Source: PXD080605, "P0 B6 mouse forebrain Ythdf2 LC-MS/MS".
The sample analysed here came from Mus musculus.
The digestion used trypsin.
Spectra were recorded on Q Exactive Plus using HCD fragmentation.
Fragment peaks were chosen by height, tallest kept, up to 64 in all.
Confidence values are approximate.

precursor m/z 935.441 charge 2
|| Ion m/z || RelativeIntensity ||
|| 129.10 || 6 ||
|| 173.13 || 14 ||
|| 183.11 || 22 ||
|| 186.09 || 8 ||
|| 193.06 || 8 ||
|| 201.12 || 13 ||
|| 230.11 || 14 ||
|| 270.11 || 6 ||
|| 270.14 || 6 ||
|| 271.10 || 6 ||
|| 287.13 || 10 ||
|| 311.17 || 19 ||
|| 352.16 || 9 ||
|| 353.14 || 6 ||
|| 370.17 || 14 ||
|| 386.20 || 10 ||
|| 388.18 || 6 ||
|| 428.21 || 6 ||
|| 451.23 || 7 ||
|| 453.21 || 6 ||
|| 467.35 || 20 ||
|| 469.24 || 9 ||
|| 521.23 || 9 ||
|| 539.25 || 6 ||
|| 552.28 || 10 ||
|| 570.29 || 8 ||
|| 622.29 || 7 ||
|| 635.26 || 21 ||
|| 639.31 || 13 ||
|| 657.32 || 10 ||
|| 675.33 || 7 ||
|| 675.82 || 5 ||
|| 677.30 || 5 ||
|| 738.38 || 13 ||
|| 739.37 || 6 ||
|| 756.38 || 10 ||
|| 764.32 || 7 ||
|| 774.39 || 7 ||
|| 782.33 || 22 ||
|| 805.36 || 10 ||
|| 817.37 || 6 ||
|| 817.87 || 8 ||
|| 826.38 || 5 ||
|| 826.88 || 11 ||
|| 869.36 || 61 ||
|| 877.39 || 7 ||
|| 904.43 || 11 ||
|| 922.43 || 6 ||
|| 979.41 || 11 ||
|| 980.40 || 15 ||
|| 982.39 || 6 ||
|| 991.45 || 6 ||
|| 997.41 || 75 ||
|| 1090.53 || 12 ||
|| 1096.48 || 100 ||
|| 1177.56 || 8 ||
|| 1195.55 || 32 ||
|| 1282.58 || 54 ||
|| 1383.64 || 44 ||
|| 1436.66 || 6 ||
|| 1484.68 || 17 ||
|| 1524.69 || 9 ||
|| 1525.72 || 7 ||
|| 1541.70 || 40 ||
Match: VTQGTTSVVQSFNRGDC(+71.04)
Match confidence: 85%
Alternatives: another sequence or form 15%
PTMs: propionamide on C17
Share of listed intensity explained: 73%
Bonds covered: 12 of 16
Peak assignments: 173.13 a2; 183.11 b2-18; 186.09 int(QG); 193.06 y1; 201.12 b2; 230.11 int(TQ); 287.13 int(TQG); 311.17 b3-18; 386.20 b4; 388.18 int(TQGT); 469.24 b5-18; 570.29 b6-18; 635.26 y5; 657.32 b7-18; 675.33 b7; 756.38 b8-18; 764.32 y6-18; 774.39 b8; 782.33 y6; 826.38 y15-18^2; 869.36 y7; 877.39 y16-17^2; 979.41 y8-18; 980.40 y8-17; 997.41 y8; 1096.48 y9; 1195.55 y10; 1282.58 y11; 1383.64 y12; 1484.68 y13; 1524.69 y14-17; 1541.70 y14